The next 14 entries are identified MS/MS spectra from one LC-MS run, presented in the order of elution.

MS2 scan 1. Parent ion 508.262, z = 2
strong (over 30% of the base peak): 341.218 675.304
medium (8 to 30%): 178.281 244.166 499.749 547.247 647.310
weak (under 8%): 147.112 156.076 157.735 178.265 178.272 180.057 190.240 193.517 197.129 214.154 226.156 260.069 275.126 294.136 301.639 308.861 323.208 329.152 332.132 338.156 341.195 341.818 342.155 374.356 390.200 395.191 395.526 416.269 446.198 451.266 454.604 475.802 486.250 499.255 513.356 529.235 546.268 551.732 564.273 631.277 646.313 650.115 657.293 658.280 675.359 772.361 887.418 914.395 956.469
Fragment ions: 675.304: b6, 341.218: y3, 647.310: a6, 244.166: y2, 547.247: b5, 499.749: parent-NH3++, 499.255: parent-H2O++, 529.235: b5-H2O, 657.293: b6-H2O, 323.208: y3-H2O, 329.152: b6-H2O++, 147.112: y1, 338.156: b6++, 772.361: b7, 658.280: b6-NH3, 451.266: y4-H2O, 226.156: y2-H2O, 446.198: b4
ID: RDSSTQPPK, probability 0.98

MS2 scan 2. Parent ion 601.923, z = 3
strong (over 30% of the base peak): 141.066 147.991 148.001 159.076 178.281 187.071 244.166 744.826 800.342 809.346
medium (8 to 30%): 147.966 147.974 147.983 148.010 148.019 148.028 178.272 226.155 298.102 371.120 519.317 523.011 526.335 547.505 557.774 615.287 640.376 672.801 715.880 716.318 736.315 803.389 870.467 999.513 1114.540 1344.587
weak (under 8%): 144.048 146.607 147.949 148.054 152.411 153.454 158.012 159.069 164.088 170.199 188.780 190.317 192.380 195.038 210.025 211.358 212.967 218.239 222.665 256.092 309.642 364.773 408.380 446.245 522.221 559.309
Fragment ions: 159.076: a2, 187.071: b2, 744.826: y14++, 809.346: y15++, 244.166: y2, 800.342: y15-H2O++, 526.335: y5, 716.318: y13++, 672.801: y12++, 640.376: y6, 870.467: y8, 1114.540: y10, 557.774: y10++, 999.513: y9, 298.102: b3-H2O, 736.315: y14-NH3++, 1344.587: y12, 615.287: y11++, 226.155: y2-H2O
ID: GEEGSDDDETENGPKPK, probability 0.99

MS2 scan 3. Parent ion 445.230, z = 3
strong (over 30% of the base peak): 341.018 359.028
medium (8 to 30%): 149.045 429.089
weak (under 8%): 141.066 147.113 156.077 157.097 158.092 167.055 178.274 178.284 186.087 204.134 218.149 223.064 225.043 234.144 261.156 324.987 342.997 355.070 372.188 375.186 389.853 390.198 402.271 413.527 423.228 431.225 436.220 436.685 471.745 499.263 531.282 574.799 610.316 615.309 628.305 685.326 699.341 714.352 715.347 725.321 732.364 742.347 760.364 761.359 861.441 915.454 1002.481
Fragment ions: 431.225: y8++, 574.799: y11++, 147.113: y1, 158.092: a2, 861.441: y8, 531.282: y10++, 186.087: b2, 375.186: y4-NH3, 234.144: y2, 610.316: y12++
ID: NASSIPRSESASK, probability 0.90

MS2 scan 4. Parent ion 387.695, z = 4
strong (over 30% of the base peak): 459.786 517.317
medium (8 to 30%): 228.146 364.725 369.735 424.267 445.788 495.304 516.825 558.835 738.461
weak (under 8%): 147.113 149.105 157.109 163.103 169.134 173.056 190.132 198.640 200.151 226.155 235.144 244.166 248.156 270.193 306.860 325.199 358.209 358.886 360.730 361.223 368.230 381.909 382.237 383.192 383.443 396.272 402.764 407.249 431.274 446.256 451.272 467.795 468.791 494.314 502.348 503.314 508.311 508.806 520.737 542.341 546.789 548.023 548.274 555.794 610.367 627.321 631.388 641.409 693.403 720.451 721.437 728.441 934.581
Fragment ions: 383.192: parent-H2O++++, 383.443: parent-H2O++++ M+1, 147.113: y1, 270.193: b2, 546.789: b9-H2O++, 407.249: b3, 520.737: y8++, 555.794: b9++
ID: RIHTGERPYMC(cam)K, probability 0.90

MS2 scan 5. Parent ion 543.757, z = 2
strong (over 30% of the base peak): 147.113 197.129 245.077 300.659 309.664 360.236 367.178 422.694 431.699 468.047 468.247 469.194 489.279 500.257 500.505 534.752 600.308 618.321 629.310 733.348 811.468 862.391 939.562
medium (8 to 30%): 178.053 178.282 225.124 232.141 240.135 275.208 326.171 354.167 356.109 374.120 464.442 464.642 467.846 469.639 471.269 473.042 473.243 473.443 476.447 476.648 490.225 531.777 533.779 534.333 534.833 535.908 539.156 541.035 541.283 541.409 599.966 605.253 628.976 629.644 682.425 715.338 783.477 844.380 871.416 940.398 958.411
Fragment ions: 733.348: y6, 618.321: y5, 197.129: a2, 489.279: y4, 422.694: y7-H2O++, 360.236: y3, 367.178: y6++, 534.752: parent-H2O++, 431.699: y7++, 245.077: int ED, 300.659: y5-H2O++, 147.113: y1, 862.391: y7, 469.194: b4, 600.308: y5-H2O, 309.664: y5++, 225.124: b2, 354.167: b3, 715.338: y6-H2O, 844.380: y7-H2O, 940.398: b8, 356.109: int EDE-H2O, 471.269: y4-H2O, 374.120: int EDE, 326.171: a3
ID: (pyro)-QLEDEEGRK, probability 0.99

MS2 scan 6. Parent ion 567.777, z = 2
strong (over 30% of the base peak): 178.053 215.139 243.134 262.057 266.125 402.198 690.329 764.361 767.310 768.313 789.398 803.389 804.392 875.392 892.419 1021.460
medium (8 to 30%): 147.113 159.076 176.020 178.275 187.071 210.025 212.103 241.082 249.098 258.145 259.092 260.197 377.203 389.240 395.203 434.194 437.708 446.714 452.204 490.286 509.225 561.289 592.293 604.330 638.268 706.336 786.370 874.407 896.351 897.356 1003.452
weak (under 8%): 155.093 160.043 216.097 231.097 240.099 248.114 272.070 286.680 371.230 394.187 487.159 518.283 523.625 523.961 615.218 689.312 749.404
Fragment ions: 892.419: y7, 215.139: a2, 764.361: y6, 875.392: y7-NH3, 1021.460: y8, 243.134: b2, 147.113: y1, 604.330: y5, 260.197: y2, 437.708: y7-H2O++, 1003.452: y8-H2O, 874.407: y7-H2O, 490.286: y4, 446.714: y7++, 389.240: y3, 371.230: y3-H2O
ID: LEQC(cam)NTELK, probability 0.99

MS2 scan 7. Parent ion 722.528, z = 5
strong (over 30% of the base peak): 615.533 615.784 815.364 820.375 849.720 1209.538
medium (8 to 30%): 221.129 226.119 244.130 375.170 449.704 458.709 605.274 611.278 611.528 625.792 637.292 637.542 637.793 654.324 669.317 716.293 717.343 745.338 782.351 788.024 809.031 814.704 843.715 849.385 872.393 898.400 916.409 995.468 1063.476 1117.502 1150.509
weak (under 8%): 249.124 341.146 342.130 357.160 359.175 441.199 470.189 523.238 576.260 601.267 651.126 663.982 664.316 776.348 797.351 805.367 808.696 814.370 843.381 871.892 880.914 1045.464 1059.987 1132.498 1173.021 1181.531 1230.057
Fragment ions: 820.375: y21+++, 849.720: y22+++ M+1, 815.364: b7, 1209.538: y10, 849.385: y22+++, 916.409: b8, 226.119: b2-H2O, 716.293: b6, 717.343: y6, 745.338: y19+++, 1150.509: b10, 1117.502: y19++, 1063.476: b9, 375.170: b3, 605.274: y10++, 788.024: y20+++, 244.130: b2, 872.393: y15-NH3++, 995.468: y17++, 221.129: int TF-CO, 449.704: b8-H2O++, 458.709: b8++, 669.317: y11++, 342.130: int PED, 664.316: y17+++ M+1, 880.914: y15++, 341.146: int PQD, 359.175: y6++, 1132.498: b10-H2O, 441.199: int PEDV, 1045.464: b9-H2O, 663.982: y17+++, 523.238: b9-H2O++, 1230.057: y21++, 1059.987: y18++, 249.124: int TF, 601.267: b5, 1173.021: y20-NH3++, 797.351: b7-H2O, 1181.531: y20++, 357.160: b3-H2O, 470.189: int PQDE
ID: DKMPEDVTFSPQDETQTANHKPEEHPEENTK, probability 0.99

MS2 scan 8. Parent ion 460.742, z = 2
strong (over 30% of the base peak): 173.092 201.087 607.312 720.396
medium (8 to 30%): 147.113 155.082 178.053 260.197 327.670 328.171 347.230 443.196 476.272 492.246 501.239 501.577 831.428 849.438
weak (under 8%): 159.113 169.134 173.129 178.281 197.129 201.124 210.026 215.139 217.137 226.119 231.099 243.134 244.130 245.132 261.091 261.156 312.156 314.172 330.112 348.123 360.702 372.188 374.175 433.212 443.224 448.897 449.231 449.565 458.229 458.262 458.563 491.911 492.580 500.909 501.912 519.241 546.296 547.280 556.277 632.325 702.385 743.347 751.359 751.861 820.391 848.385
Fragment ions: 720.396: y6, 607.312: y5, 173.092: a2, 201.087: b2, 476.272: y4, 347.230: y3, 147.113: y1, 849.438: y7, 831.428: y7-H2O, 260.197: y2, 217.137: int IM-CO, 348.123: int MES, 261.091: int ME, 458.262: y4-H2O, 245.132: int IM, 330.112: int MES-H2O, 215.139: int EI-CO, 374.175: int EIM, 173.129: int SI-CO, 314.172: b3, 360.702: y6++, 201.124: int SI, 702.385: y6-H2O, 243.134: int EI
ID: AEIMESIK, probability 0.99

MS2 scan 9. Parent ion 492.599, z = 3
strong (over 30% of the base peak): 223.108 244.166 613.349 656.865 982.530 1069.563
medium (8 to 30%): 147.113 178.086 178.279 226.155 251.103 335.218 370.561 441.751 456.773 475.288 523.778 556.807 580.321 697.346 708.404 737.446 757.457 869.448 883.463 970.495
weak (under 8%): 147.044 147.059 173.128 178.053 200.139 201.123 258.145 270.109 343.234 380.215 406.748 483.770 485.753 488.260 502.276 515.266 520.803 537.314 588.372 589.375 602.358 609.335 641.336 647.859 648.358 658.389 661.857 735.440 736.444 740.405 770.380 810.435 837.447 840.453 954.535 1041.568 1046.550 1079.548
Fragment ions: 244.166: y2, 656.865: y11++, 613.349: y10++, 223.108: a2, 556.807: y9++, 147.113: y1, 226.155: y2-H2O, 251.103: b2, 173.128: int SL-CO, 343.234: y3, 648.358: y11-NH3++, 201.123: int SL, 647.859: y11-H2O++, 483.770: y8-NH3++
ID: YSLEQRLNEVPK, probability 0.99

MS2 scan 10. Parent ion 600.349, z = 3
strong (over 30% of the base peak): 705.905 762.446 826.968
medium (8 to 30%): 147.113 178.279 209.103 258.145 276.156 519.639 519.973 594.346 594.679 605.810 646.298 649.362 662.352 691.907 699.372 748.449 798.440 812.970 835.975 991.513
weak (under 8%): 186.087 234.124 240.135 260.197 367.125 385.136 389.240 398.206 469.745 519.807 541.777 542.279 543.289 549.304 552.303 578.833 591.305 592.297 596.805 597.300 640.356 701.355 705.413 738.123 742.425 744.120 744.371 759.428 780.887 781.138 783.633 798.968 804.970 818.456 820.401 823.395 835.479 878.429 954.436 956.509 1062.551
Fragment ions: 826.968: b14++, 762.446: b13++, 705.905: b12++, 147.113: y1, 594.679: parent-NH3+++, 258.145: y2-H2O, 649.362: b11++, 276.156: y2, 594.346: parent-H2O+++, 742.425: y12-NH3++, 798.968: y13-NH3++, 640.356: b11-H2O++, 549.304: b9++, 389.240: y3, 818.456: b14-NH3++, 186.087: b2
ID: NALIRRMNQLSLLEK, probability 0.90

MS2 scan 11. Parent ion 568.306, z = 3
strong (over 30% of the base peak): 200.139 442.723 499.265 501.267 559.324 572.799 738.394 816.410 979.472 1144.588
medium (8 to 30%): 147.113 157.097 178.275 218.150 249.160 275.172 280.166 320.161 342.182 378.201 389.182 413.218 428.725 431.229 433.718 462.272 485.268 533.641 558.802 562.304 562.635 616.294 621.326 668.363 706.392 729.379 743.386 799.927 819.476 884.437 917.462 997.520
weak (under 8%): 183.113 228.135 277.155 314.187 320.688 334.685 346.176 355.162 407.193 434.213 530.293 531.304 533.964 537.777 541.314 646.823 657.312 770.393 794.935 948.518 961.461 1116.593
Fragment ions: 559.324: y5, 738.394: y12++, 499.265: b8++, 442.723: b7++, 200.139: a2, 572.799: b9++, 1144.588: b9, 706.392: y6, 462.272: y4, 884.437: b7, 147.113: y1, 997.520: b8, 218.150: y2, 280.166: y5++, 743.386: b12++, 562.635: parent-NH3+++, 819.476: y7, 413.218: int PPFA, 668.363: b5, 342.182: int FPP, 378.201: b6++, 621.326: b10++, 433.718: b7-H2O++, 562.304: parent-H2O+++, 334.685: b5++, 770.393: b13-NH3++, 228.135: b2, 948.518: y8, 434.213: b7-NH3++, 531.304: b4, 794.935: y13++, 1116.593: a9, 183.113: y3++, 530.293: y13+++
ID: NLFRHSELFPPFAK, probability 0.99

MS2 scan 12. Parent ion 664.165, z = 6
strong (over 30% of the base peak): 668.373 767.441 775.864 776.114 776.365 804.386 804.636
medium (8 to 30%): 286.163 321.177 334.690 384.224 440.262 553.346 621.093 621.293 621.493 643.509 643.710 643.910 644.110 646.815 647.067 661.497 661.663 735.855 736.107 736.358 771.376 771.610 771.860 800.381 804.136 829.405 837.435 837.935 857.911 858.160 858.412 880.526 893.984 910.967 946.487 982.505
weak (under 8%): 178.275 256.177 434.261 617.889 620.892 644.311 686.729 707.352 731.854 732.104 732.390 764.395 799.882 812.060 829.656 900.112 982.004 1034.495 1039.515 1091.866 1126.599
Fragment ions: 668.373: b6, 767.441: b7, 880.526: b8, 440.262: b4, 553.346: b5, 334.690: b6++, 837.935: y14++ M+1, 286.163: y5++, 910.967: y15++, 384.224: b7++, 321.177: y3, 982.505: y17++ M+1, 837.435: y14++, 946.487: y16++, 256.177: b2, 707.352: y12++, 982.004: y17++, 1039.515: y18++, 434.261: y4
ID: RVPSIDVLC(cam)NEFHTPHDAAFFLSRPMYAHHISSK, probability 0.90

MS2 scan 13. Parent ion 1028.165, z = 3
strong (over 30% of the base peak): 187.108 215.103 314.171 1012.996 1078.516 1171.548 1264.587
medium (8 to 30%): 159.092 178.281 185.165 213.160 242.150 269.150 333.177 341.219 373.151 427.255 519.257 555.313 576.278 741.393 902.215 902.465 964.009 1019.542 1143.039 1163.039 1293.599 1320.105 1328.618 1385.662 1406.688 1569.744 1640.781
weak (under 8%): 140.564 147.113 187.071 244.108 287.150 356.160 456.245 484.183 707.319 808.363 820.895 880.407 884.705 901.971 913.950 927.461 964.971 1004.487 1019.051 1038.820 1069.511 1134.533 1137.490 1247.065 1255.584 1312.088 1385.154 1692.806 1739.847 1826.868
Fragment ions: 314.171: b3, 1171.548: y21++, 1012.996: y18++, 1264.587: y22++, 215.103: b2, 187.108: a2, 1078.516: y19++, 1320.105: y23-NH3++, 427.255: b4, 1328.618: y23++, 1640.781: y14, 333.177: y3, 242.150: int LQ, 341.219: int VLQ, 576.278: y5, 1385.662: y24++ M+1, 1143.039: y20++, 741.393: b6, 213.160: int VL, 1293.599: y11, 519.257: y4, 185.165: int VL-CO, 373.151: int WGE, 1569.744: y13, 555.313: b5, 1406.688: y12, 159.092: imm. W, 1163.039: y21-NH3++, 707.319: y6, 1255.584: y22-H2O++, 1134.533: y20-NH3++, 147.113: y1, 1004.487: y18-NH3++, 820.895: y14++, 1385.154: y24++, 808.363: y7, 456.245: int PTSVA, 913.950: y16++, 187.071: int GE, 1137.490: y10, 1069.511: y19-H2O++, 1826.868: y16, 1739.847: y15, 244.108: int WG, 927.461: b8
ID: DVVLQWGEMPTSVAYIRSNQTMGWGEK, probability 0.99

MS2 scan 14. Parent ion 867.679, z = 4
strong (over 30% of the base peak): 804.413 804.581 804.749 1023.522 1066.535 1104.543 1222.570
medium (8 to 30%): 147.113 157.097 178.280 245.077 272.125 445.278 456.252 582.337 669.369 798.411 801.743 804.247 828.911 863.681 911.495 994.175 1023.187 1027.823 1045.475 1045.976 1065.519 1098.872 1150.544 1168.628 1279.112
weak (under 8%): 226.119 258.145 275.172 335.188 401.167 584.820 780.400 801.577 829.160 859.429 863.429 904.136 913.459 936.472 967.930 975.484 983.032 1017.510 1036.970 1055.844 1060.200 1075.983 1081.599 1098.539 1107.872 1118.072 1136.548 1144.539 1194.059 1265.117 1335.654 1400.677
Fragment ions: 1023.522: y28+++ M+1, 804.413: y15-H2O++, 1104.543: y30+++, 1222.570: b23++, 798.411: y7, 911.495: y8, 1279.112: b24++, 1023.187: y28+++, 669.369: y6, 1168.628: y11, 272.125: b3, 994.175: y27+++, 1045.976: b19++ M+1, 863.681: parent-NH3++++ M+1, 157.097: b2, 1150.544: b21++, 582.337: y5, 445.278: y4, 245.077: int DE, 1045.475: b19++, 147.113: y1, 456.252: y8++, 863.429: parent-NH3++++, 584.820: y11++, 1081.599: y10, 258.145: y2-NH3, 1194.059: b22++, 1107.872: b31+++, 1036.970: b19-NH3++, 401.167: b4, 275.172: y2, 780.400: y7-H2O, 335.188: y6++, 1335.654: b25++
ID: GVDESGDVFRATYAAFRC(cam)SPISGLLESHGIQK, probability 0.90

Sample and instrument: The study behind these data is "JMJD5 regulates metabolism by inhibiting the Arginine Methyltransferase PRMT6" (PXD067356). Species in the dataset: Homo sapiens and Mus musculus. The study asks how the dioxygenase JMJD5 acts on its targets and identifies arginine hydroxylation of ISY1, which then inhibits PRMT6. These runs analyse ISY1 in the presence of wild-type or catalytically dead JMJD5, in triplicate, presumably to detect the JMJD5-dependent hydroxylation. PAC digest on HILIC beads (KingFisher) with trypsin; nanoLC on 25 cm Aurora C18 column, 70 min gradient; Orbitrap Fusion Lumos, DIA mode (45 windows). Experimental condition: genotype: JMJD5 wild type. Peptides were produced with trypsin as the protease. Fragment spectra were generated by HCD and measured on Orbitrap Fusion Lumos.